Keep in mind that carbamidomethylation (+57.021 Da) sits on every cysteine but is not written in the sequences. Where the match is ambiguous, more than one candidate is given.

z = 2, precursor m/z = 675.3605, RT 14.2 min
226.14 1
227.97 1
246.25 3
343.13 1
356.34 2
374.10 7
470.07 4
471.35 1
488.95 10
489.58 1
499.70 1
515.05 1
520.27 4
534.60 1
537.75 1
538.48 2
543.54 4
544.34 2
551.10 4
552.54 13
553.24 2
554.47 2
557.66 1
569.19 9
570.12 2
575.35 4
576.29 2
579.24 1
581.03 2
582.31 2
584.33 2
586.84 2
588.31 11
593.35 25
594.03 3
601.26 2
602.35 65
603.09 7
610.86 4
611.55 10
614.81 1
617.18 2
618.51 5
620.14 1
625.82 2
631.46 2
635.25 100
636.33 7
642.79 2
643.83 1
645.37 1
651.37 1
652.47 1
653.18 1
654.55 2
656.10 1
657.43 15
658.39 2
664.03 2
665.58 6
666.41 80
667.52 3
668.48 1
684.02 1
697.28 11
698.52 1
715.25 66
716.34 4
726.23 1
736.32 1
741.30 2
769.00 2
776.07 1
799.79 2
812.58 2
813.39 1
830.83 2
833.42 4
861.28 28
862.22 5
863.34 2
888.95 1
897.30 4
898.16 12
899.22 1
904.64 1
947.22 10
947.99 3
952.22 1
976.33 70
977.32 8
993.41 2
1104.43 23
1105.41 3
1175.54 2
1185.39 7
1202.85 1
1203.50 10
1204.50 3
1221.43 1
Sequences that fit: {"LSYRDPEDKVK": "99%"}
PTMs: none
Bonds covered: 7 of 10
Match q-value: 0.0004
Observed mass: 1348.706 Da
Residues whose order the peaks leave open: L1-S2, Y3-R4, P6-E7
Explained peaks: b5 635.25, p-18^2+ 666.41, b8 976.33, y6 715.25, b10^2+ 602.35, b7 861.28, b10-18^2+ 593.35, b9 1104.43, y6-18 697.28, b8^2+ 488.95, b10 1203.50, b8 M+1 977.32, b5 M+1 636.33, y3 374.10, b10-18 1185.39, b7 M+1 862.22, y6 M+1 716.34, y9^2+ 575.35, b4 520.27, b10 M+1 1204.50, b9 M+1 1105.41, y5-17 601.26, b5-18 617.18

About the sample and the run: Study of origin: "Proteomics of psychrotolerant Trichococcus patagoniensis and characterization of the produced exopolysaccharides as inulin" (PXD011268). The origin of the sample is Trichococcus patagoniensis. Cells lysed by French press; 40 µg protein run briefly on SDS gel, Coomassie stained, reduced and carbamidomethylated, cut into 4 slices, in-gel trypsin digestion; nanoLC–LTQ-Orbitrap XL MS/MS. Sample conditions: strain: DSM 18806T; material: cells; treatment: growth at 0 °C; extract: French press lysate, in-gel tryptic digest; fraction: gel slice b. The proteins were cleaved with trypsin. Tandem mass spectra were obtained by CID. Fragment masses are of low resolution, good to about 0.5 m/z.